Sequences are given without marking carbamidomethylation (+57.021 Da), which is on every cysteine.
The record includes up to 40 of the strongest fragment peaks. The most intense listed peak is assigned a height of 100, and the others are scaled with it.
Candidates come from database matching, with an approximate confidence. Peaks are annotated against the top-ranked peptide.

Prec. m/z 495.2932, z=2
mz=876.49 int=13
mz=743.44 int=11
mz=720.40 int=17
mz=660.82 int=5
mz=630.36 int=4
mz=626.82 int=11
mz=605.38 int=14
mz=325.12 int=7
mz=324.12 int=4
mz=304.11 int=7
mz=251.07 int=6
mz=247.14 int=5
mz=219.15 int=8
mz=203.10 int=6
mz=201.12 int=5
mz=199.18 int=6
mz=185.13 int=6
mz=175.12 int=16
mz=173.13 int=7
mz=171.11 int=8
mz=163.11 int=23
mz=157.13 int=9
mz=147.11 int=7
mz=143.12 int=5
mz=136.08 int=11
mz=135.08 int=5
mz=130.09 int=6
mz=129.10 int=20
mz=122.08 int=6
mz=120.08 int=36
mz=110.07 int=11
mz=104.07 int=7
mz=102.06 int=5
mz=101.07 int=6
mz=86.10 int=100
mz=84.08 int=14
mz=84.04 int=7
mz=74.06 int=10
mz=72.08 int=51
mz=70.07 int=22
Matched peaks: y1+ at 175.12 | y5+ at 605.38 | y6+ at 720.40 | y8+ at 876.49 | b2+ at 171.11 | a2+ at 143.12 | imm. V at 72.08 | imm. L/I at 86.10 | imm. F at 120.08
Likeliest peptide: LGVDGFILR
Confidence in the match: high
Other contenders: none close
Molecular formula: C46H76N12O12; Calculated monoisotopic mass: 988.5706 Da; Share of listed intensity explained: 49%; Cleavages seen: 5 of 8; Neutral mass: 988.572 Da

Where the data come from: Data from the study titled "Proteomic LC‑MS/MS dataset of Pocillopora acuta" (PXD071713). Source species: Pocillopora acuta. The protease used was trypsin. Precursors were fragmented using HCD; instrument: Q Exactive HF.